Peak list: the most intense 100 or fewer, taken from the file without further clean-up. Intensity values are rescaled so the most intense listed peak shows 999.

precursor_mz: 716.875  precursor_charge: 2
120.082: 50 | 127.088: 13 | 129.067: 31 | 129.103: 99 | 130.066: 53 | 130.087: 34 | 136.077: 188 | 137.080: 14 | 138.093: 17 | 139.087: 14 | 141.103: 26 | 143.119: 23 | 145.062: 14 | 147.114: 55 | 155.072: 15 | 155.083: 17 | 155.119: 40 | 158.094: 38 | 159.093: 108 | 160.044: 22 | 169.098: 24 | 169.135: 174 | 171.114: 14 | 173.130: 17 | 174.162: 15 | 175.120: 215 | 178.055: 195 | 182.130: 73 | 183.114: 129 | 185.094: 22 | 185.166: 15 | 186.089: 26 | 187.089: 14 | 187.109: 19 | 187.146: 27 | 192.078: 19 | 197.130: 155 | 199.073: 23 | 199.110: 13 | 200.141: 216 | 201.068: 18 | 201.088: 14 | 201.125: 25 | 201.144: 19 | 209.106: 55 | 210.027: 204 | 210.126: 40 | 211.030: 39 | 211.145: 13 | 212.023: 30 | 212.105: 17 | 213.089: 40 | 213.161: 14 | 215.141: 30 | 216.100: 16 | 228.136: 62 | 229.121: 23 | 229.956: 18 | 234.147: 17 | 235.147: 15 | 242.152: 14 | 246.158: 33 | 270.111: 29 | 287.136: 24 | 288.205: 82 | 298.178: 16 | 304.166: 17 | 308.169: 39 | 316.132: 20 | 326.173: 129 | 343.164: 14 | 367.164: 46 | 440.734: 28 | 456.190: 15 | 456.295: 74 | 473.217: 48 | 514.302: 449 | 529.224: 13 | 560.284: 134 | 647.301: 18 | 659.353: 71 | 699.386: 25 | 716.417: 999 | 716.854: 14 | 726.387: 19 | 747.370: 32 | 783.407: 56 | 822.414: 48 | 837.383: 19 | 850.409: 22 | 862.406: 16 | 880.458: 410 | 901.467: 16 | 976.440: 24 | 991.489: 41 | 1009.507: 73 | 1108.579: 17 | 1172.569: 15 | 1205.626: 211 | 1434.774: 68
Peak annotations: y1 at 175.120; y2 at 288.205; y4 at 514.302; y6 at 726.387; y7 at 783.407; y8 at 880.458; y8²⁺ at 440.734; y9 at 1009.507; y10 at 1108.579; y11 at 1205.626; b2 at 228.136; y1-NH3 at 158.094; y9-H2O at 991.489; b2-H2O at 210.126; a2 at 200.141; internal-GPD at 270.111; internal-PVE at 326.173; internal-PGPD at 367.164
Top candidate: QVPVEPGPDPELR
Est. probability: 0.99
Modifications: none
Chemical formula: C63H101N17O21
Matched intensity: 34%
Bonds covered: 9 of 12
Order taken from the database: Q1-V2, P8-D9, P10-E11

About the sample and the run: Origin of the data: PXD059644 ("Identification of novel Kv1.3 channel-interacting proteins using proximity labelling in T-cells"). The sample analysed here came from Homo sapiens. Sample conditions: strain: Jurkat clone E6-1; material: cells; medium: RPMI-1640 with 10% FBS. Digest: trypsin. Instrument: Q Exactive. These are deconvoluted peaks, so an ion of higher charge, the precursor included, can appear at its 1+ m/z.